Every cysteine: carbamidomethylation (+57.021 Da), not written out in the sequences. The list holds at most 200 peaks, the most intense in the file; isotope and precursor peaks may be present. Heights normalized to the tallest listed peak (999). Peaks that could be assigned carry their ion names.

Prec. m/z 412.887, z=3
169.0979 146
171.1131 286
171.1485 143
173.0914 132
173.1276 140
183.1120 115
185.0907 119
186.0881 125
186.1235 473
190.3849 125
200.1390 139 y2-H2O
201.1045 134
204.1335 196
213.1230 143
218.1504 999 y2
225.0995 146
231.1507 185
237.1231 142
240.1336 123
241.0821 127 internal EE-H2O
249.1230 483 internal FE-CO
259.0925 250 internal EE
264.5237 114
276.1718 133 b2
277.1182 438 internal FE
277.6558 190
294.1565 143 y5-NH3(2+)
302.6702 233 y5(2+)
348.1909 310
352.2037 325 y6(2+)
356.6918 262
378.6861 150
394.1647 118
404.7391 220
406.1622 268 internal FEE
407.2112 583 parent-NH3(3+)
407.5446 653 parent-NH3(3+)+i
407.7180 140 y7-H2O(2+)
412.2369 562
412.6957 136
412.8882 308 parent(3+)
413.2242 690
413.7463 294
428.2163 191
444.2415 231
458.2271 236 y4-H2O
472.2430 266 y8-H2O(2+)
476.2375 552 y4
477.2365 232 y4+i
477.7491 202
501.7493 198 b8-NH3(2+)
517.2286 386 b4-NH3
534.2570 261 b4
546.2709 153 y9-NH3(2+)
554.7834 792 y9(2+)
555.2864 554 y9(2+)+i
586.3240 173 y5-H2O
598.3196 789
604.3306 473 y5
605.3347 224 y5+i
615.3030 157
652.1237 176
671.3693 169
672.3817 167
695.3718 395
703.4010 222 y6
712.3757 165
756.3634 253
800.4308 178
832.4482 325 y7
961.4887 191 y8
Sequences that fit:
* KFEEVKEEAK: very high, 99%
PTMs: none | Monoisotopic mass: 1235.6398 Da | Intensity explained: 54% | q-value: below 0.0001 | From protein: Chaperone protein DnaK (dnaK, O67118) | Location: 80-89 | Species: Aquifex aeolicus | Measured neutral mass: 1235.639 Da

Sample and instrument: The sample is from Aquifex aeolicus. The sample: strain: VF5; material: cells; medium: SME mineral medium with thiosulfate under H2/CO2; time: late exponential phase; extract: total protein extract (5% SDS), S-Trap digestion. Protein cleavage by trypsin. The instrument in this experiment was Q Exactive; ions were fragmented by HCD.